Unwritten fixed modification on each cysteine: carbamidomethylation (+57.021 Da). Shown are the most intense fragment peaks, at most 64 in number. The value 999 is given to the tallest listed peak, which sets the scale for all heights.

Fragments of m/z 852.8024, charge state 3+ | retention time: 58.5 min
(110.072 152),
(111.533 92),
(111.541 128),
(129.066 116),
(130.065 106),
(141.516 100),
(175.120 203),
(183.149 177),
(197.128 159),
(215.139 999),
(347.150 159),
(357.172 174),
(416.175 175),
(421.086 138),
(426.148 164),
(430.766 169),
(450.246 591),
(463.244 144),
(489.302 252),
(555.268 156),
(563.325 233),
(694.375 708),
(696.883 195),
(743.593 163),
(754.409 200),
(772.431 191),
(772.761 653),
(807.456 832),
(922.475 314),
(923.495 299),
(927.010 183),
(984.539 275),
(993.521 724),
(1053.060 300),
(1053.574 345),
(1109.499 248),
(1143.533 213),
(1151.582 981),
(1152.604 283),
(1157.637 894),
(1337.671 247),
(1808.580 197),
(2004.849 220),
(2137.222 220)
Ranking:
* EIPLHFRKVVWGTADIMIGFAR	probable
PTMs: none
Precursor mass error: +0.7 ppm
Protein match: Matrilysin (MMP7, P09237)
Taxon: Homo sapiens
Precursor neutral mass: 2555.385 Da
Order not fixed by the main ion series: E1-I2, P3-V10, G12-T13, G19-A21
Peak assignments:
(110.072 152) imm H,
(111.533 92) ?,
(111.541 128) ?,
(129.066 116) ?,
(130.065 106) ?,
(141.516 100) ?,
(175.120 203) y1,
(183.149 177) ?,
(197.128 159) ?,
(215.139 999) a2,
(347.150 159) ?,
(357.172 174) ?,
(416.175 175) ?,
(421.086 138) ?,
(426.148 164) ?,
(430.766 169) ?,
(450.246 591) y4,
(463.244 144) ?,
(489.302 252) ?,
(555.268 156) ?,
(563.325 233) y5,
(694.375 708) y6,
(696.883 195) ?,
(743.593 163) ?,
(754.409 200) ?,
(772.431 191) ?,
(772.761 653) ?,
(807.456 832) y7,
(922.475 314) y8,
(923.495 299) b16-NH3(2+),
(927.010 183) ?,
(984.539 275) ?,
(993.521 724) y9,
(1053.060 300) ?,
(1053.574 345) ?,
(1109.499 248) ?,
(1143.533 213) ?,
(1151.582 981) y11,
(1152.604 283) ?,
(1157.637 894) y20(2+),
(1337.671 247) y12,
(1808.580 197) ?,
(2004.849 220) ?,
(2137.222 220) ?

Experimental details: The specimen is from Homo sapiens. Enzyme: trypsin. Method used for fragmentation: HCD.